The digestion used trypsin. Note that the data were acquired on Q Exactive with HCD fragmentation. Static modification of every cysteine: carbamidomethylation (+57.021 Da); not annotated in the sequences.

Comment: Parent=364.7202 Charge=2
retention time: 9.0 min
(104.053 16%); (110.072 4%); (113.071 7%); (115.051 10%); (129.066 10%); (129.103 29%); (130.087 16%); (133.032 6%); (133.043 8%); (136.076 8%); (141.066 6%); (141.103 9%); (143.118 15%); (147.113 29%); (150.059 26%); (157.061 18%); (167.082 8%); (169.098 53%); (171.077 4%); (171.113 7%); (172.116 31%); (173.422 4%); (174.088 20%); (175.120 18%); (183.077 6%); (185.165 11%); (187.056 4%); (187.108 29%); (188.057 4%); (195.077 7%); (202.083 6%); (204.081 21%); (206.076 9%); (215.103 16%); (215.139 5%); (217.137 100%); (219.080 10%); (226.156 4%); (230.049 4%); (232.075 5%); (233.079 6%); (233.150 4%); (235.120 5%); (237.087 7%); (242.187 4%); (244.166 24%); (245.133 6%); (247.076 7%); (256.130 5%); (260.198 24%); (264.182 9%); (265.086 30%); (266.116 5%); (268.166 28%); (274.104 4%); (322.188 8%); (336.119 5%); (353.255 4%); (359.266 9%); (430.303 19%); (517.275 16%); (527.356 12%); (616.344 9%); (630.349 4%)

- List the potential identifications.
  NSPAVLK (98%)

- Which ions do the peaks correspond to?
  {"y1": 147.113, "y1-H2O": 129.103, "y2": 260.198, "a2": 174.088, "y4": 430.303, "y1-NH3": 130.087, "y5": 527.356, "y3": 359.266, "y5++": 264.182, "b2": 202.083, "y2-H2O": 242.187}

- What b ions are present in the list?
  b2.